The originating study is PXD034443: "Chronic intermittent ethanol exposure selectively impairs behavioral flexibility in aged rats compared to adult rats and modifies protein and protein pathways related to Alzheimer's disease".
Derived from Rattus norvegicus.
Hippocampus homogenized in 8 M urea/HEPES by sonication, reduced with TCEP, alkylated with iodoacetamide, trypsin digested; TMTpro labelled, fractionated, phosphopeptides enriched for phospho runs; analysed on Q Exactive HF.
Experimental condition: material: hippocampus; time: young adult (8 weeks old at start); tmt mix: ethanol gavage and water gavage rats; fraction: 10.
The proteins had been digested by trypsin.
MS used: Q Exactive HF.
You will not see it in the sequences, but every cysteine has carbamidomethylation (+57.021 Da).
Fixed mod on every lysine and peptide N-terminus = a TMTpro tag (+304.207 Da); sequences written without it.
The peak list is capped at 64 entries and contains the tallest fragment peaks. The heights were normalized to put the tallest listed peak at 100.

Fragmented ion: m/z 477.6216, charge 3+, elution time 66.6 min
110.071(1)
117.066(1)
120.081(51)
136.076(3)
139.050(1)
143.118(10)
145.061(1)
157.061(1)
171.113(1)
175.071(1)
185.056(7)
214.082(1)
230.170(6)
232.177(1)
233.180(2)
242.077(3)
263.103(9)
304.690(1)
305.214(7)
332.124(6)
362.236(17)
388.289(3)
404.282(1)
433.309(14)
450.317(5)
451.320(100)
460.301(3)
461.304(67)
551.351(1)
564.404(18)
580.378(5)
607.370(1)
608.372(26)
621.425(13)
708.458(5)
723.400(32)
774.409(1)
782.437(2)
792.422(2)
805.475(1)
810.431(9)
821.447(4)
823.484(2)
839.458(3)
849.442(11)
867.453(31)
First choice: GVFDSGLK, 99%
Modified residues: only the fixed ones
Formula: C53[13C]14H109N11[15N]4O18
Calculated monoisotopic mass: 1429.8426 Da
Mass error: +0.3 ppm
Explained intensity: 89%
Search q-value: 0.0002
From protein: Succinate--CoA ligase [GDP-forming] subunit beta, mitochondrial (Suclg2, A0A8I6AHY6)
Position in protein: 104-111
Protein's organism: Rattus norvegicus
Fragment ions: 117.066 is int(SG-CO), 120.081 is imm(F), 143.118 is int(GL-CO), 145.061 is int(SG), 171.113 is int(GL), 263.103 is int(FD), 305.214 is cleaved tag, 362.236 is b1, 433.309 is a2, 451.320 is y1, 461.304 is b2, 564.404 is y2, 580.378 is a3, 608.372 is b3, 621.425 is y3, 708.458 is y4, 723.400 is b4, 782.437 is a5, 792.422 is b5-H2O, 805.475 is y5-H2O, 810.431 is b5, 823.484 is y5, 839.458 is a6, 849.442 is b6-H2O, 867.453 is b6